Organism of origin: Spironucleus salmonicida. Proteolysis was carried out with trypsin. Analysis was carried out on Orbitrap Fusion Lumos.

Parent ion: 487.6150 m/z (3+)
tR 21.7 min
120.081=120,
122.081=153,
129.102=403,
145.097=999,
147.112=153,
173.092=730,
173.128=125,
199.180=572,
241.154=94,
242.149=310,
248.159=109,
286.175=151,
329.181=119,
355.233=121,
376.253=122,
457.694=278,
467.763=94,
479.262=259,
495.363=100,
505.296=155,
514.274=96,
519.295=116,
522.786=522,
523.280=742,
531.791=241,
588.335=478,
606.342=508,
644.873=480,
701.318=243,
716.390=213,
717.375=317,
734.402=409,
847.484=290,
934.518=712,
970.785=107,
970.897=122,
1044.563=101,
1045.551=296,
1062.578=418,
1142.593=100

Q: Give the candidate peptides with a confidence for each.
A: TALIQSLQTEKTK
Match confidence: 99%

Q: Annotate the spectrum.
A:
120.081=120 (?),
122.081=153 (?),
129.102=403 (y1-H2O+),
145.097=999 (a2+),
147.112=153 (y1+),
173.092=730 (b2+),
173.128=125 (?),
199.180=572 (?),
241.154=94 (?),
242.149=310 (internal IQ),
248.159=109 (y2+),
286.175=151 (b3+),
329.181=119 (internal IQS),
355.233=121 (internal LIQ),
376.253=122 (y3+),
457.694=278 (?),
467.763=94 (y8++),
479.262=259 (?),
495.363=100 (?),
505.296=155 (y4+),
514.274=96 (?),
519.295=116 (?),
522.786=522 (y9-H2O++),
523.280=742 (y9-NH3++),
531.791=241 (y9++),
588.335=478 (y10++),
606.342=508 (y5+),
644.873=480 (y11++),
701.318=243 (?),
716.390=213 (y6-H2O+),
717.375=317 (y6-NH3+),
734.402=409 (y6+),
847.484=290 (y7+),
934.518=712 (y8+),
970.785=107 (?),
970.897=122 (?),
1044.563=101 (y9-H2O+),
1045.551=296 (y9-NH3+),
1062.578=418 (y9+),
1142.593=100 (?)

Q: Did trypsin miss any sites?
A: The missed-cleavage count is 1, with no cut after K11.

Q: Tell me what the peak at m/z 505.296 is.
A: m/z 505.296 corresponds to y4+, i.e. the last 4 residues (EKTK), charge 1+.

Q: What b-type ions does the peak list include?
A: b2 and b3.